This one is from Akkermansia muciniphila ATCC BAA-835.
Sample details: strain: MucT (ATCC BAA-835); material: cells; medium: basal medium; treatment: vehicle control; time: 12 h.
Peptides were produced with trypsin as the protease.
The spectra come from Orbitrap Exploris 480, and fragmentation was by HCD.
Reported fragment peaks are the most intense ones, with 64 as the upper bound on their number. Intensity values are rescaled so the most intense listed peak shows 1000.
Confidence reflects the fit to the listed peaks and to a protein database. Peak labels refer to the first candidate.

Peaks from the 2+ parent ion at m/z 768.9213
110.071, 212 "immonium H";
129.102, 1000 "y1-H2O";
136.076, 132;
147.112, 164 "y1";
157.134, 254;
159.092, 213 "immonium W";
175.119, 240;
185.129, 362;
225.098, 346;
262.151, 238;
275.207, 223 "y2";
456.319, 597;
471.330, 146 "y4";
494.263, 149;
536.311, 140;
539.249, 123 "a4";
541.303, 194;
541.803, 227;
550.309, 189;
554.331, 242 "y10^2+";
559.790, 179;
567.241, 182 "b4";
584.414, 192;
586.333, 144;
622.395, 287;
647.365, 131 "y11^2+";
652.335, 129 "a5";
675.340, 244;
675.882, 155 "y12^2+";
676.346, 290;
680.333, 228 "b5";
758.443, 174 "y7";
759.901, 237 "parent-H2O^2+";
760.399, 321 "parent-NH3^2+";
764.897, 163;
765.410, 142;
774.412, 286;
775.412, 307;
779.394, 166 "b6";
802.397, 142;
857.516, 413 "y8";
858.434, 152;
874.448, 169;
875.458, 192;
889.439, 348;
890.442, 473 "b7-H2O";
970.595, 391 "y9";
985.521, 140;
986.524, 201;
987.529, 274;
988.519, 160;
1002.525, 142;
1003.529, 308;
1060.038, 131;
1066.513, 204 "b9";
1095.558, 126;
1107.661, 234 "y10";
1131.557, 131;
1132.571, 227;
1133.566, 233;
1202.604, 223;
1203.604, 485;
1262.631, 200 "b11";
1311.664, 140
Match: WGWHLVEASPVKK
P(correct): 0.75
Lower-ranked matches: WGWHIVEASPVKK, 0.20
I/L variants: identical fragment masses.
Neutral mass: 1535.828 Da
Another precursor seems to contribute: LAVMRDGNKIAELDVNAVESR (3+), giving y1 175.12, b2 185.13, y2 262.15, y6 675.34, y7 774.41, y8 889.44, b9 985.52, y9 1002.53, y11 1202.60